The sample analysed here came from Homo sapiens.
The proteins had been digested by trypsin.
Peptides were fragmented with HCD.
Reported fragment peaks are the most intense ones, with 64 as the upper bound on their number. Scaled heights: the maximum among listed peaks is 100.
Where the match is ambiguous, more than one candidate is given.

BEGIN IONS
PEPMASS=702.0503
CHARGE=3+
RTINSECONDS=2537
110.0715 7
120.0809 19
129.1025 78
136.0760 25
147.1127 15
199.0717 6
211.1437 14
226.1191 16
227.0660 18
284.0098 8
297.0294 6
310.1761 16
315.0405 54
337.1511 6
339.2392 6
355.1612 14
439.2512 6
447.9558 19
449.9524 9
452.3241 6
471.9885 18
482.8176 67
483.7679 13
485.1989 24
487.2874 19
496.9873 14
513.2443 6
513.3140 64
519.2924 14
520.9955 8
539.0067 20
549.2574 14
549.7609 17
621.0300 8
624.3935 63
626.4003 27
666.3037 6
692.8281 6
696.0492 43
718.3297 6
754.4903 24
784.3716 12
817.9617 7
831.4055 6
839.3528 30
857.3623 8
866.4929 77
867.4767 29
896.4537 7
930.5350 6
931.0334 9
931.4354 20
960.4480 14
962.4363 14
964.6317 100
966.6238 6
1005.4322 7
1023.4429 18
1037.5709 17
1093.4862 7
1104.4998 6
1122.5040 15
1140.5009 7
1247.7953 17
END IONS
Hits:
#1 (ac)-SDKPNASDPSVPLKIPLQR	90%
PTMs: acetylation on the N-terminus
Elemental formula: C92H154N26O30
Matched intensity: 52%
Protein: Mitochondrial genome maintenance exonuclease 1 (MGME1, Q9BQP7)
Organism: Homo sapiens
Measured neutral mass: 2103.129 Da
Residues whose order the peaks leave open: S1-D2, N5-D8, P9-V11, P12-L13, P16-R19
Peak annotations: 513.31 = y4 | 626.40 = y5 | 754.49 = y6 | 964.63 = y8 | 482.82 = y8(2+) | 1247.80 = y11 | 624.39 = y11(2+) | 817.96 = y15(2+) | 866.49 = y16(2+) | 930.54 = y17(2+) | 857.36 = b8 | 1140.50 = b11 | 227.07 = b2-H2O | 355.16 = b3-H2O | 839.35 = b8-H2O | 1023.44 = b10-H2O | 1122.50 = b11-H2O | 696.05 = precursor-H2O(3+) | 211.14 = int. PL | 339.24 = int. PLK | 452.32 = int. PLKI | 485.20 = int. PNASD | 931.03 = y17(2+) isotope